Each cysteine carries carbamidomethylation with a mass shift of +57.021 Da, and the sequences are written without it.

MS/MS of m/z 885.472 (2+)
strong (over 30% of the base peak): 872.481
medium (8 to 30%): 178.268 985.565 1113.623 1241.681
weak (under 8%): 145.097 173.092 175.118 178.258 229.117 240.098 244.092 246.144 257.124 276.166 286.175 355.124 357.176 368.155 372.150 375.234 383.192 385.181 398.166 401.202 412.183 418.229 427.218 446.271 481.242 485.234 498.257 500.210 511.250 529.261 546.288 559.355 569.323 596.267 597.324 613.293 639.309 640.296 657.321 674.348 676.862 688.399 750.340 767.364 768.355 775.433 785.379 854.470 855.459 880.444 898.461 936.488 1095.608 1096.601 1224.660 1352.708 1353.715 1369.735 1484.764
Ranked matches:
* TALDQQQIPSEIAVTR | 99%
Matched intensity: 88%; Bond coverage: 14 of 15; Order taken from the database: T1-A2
Fragment assignments: 872.481: y8+ | 985.565: y9+ | 1113.623: y10+ | 1241.681: y11+ | 173.092: b2+ | 785.379: b7+ | 898.461: b8+ | 446.271: y4+ | 1224.660: y11-NH3+ | 257.124: internal QQ | 559.355: y5+ | 1096.601: y10-NH3+ | 657.321: b6+ | 175.118: y1+ | 1484.764: y13+ | 286.175: b3+ | 276.166: y2+ | 145.097: a2+ | 767.364: b7-H2O+ | 372.150: internal DQQ | 401.202: b4+ | 1369.735: y12+ | 768.355: b7-NH3+ | 529.261: b5+ | 357.176: internal LDQ | 854.470: y8-H2O+ | 775.433: y7+ | 855.459: y8-NH3+ | 244.092: internal DQ | 500.210: internal DQQQ | 1353.715: y12-NH3+ M+1 | 639.309: b6-H2O+ | 375.234: y3+ | 880.444: b8-H2O+ | 1352.708: y12-NH3+ | 229.117: internal LD | 1095.608: y10-H2O+ | 597.324: internal PSEIAV | 383.192: b4-H2O+ | 485.234: internal LDQQ | 676.862: y12-NH3++ | 511.250: b5-H2O+ | 688.399: y6+ | 385.181: internal QQQ | 498.257: internal PSEIA | 640.296: b6-NH3+ | 427.218: internal IPSE

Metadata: Baboons were injected in the striatum with small or large alpha-synuclein proteopathic seeds purified from Parkinson's disease brains to study prion-like spreading in primates. Proteomics of the putamen (local) and entorhinal cortex (distant) was performed to assess temporal and spatial responses to seed injection. Sample details: organism: Papio (baboon). The digestion used trypsin. Acquired on Orbitrap Fusion Lumos with HCD.